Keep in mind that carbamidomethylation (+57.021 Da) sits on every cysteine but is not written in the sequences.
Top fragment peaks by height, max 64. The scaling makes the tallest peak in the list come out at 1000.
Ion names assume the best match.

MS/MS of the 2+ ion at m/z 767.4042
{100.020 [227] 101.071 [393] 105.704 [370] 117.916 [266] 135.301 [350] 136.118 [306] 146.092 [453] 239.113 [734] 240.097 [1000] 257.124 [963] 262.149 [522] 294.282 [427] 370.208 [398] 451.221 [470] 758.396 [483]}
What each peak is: y2 at 262.149, b2 at 257.124, b3 at 370.208, b2-H2O at 239.113, b2-NH3 at 240.097, a1 at 101.071, p-H2O++ at 758.396
Putative peptide: QQLNSFELQLASR
Chance of being right: 90%
Modified residues: none; Monoisotopic mass: 1532.7947 Da; Precursor error: -0.6 ppm; Share of listed intensity explained: 61%; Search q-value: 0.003; Residues whose order the peaks leave open: N4-A11, S12-R13

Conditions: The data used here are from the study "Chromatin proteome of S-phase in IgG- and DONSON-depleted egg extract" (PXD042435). The sample material stems from Xenopus laevis. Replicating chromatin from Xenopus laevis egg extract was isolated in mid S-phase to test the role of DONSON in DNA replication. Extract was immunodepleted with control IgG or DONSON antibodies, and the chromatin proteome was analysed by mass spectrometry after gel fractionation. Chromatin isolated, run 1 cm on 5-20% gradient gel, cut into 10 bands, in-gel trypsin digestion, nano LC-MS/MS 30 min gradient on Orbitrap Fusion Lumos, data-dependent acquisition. Sample details: material: egg extract replicating chromatin; fraction: band 03. Proteins were proteolysed with trypsin. Tandem mass spectra were obtained on Orbitrap Fusion Lumos.